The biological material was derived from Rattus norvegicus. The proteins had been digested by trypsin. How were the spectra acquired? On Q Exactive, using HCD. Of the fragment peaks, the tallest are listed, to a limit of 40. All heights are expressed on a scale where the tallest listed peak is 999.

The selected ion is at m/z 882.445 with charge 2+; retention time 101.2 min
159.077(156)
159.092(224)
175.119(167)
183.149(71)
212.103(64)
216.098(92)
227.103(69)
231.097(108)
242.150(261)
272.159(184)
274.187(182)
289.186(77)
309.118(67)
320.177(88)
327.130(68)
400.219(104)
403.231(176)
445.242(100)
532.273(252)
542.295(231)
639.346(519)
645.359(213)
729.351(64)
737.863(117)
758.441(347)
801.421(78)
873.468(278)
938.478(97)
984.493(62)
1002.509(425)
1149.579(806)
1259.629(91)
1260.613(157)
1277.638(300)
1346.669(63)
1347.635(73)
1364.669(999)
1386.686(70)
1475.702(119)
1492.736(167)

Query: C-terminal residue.
Arginine [R].

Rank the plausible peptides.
{"SALQSQFEDLLEEVR": 0.99}

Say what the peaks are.
1364.669	y11
1149.579	y9
1002.509	y8
758.441	y6
1277.638	y10
873.468	y7
242.150	internal LQ
532.273	y4
645.359	y5
272.159	b3
274.187	y2
403.231	y3
1492.736	y12
175.119	y1
1260.613	y10-NH3
159.077	b2
1475.702	y12-NH3
737.863	y12-H2O++
400.219	b4
216.098	internal QS
1259.629	y10-H2O
1347.635	y11-NH3
1346.669	y11-H2O
984.493	y8-H2O

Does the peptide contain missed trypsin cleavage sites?
There are none.

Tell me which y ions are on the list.
y1, y2, y3, y4, y5, y6, y7, y8, y9, y10, y11 and y12.

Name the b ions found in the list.
b2, b3 and b4.